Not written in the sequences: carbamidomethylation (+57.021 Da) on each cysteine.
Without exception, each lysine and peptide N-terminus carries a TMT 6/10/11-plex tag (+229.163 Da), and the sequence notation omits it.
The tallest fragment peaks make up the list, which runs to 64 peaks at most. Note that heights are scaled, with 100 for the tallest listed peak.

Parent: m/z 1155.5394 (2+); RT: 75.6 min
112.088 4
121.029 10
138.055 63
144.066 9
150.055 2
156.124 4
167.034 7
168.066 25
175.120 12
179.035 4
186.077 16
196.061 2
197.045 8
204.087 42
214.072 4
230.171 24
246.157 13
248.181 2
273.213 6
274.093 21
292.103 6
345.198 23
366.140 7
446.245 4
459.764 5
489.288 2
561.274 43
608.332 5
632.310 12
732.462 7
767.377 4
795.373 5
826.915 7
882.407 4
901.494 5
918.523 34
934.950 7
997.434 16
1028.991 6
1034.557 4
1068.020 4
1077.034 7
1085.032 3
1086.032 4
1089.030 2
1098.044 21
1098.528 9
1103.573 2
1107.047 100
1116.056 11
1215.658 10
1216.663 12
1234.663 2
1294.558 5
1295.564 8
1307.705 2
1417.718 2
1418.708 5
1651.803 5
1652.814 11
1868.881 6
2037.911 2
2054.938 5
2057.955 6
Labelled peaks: {"175.120": "y1+", "246.157": "y2+", "732.462": "y4+", "918.523": "y6+", "345.198": "b1+", "446.245": "b2+", "561.274": "b3+", "632.310": "b4+", "795.373": "b5+", "882.407": "b6+", "997.434": "b7+", "901.494": "y6-NH3+", "1215.658": "y9-H3PO4+", "608.332": "y9-H3PO4++", "1417.718": "y11-H3PO4+", "1651.803": "y13-H3PO4+", "1294.558": "b10-H3PO4+", "767.377": "a5+", "112.088": "Imm-R-NH3", "230.171": "whole tag", "1216.663": "y9-H3PO4+ isotope", "1295.564": "b10-H3PO4+ isotope"}
Best hit: DTDAYSDLS(+79.97)DGEKEAR
Chance of being right: 0.99
Molecular formula: C87[13C]8H151N22[15N]2O40P | Backbone bonds with an ion: 11 of 15 | From protein: Protein FAM131B (Fam131b, Q3TY60) | Residues: 109-124 | Taxon: Mus musculus | Observed mass: 2309.064 Da | Residues the ladder does not order: L8-D10, G11-E12, K13-E14

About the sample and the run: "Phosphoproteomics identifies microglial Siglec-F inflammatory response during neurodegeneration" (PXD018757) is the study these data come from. This one is from Mus musculus. Recorded for this sample: method: TMT labelled, phosphopeptide enrichment, LC-MS/MS. Digest: trypsin. Fragmented using HCD.